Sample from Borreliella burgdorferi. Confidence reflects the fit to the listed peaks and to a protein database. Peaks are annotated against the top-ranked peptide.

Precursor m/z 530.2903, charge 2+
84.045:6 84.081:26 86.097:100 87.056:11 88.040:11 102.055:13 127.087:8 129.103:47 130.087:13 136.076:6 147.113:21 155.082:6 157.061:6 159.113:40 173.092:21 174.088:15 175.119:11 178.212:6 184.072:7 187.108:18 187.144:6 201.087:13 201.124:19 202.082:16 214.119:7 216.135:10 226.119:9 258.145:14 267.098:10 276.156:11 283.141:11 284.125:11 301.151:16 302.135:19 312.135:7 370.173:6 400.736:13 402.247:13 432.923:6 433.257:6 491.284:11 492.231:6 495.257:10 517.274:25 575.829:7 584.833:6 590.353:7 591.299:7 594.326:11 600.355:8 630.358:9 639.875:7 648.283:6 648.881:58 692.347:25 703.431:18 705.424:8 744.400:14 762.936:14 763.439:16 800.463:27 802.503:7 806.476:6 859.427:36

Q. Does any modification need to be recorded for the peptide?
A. Yes. To report: deamidation on N6.

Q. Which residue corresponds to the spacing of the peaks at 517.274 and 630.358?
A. Between the peaks lies a gap of 113.084, matching leucine or isoleucine (L/I), for which the residue mass is 113.084.

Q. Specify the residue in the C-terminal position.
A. It is arginine (R).

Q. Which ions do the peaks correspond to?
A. [(175.119, "y1"), (402.247, "y3"), (517.274, "y4"), (630.358, "y5"), (302.135, "b3"), (284.125, "b3-H2O"), (88.040, "a1"), (187.108, "a2"), (84.081, "imm(K-NH3)"), (86.097, "imm(L/I)"), (87.056, "imm(N)")]

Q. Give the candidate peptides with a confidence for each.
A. DVSKIN[Deamidated]LNR
Probability correct: 0.95

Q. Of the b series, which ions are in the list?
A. b3.

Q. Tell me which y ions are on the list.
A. y1, y3, y4 and y5.

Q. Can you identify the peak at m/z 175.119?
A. What appears at m/z 175.119 is y1, namely the last residue (R), charge 1+.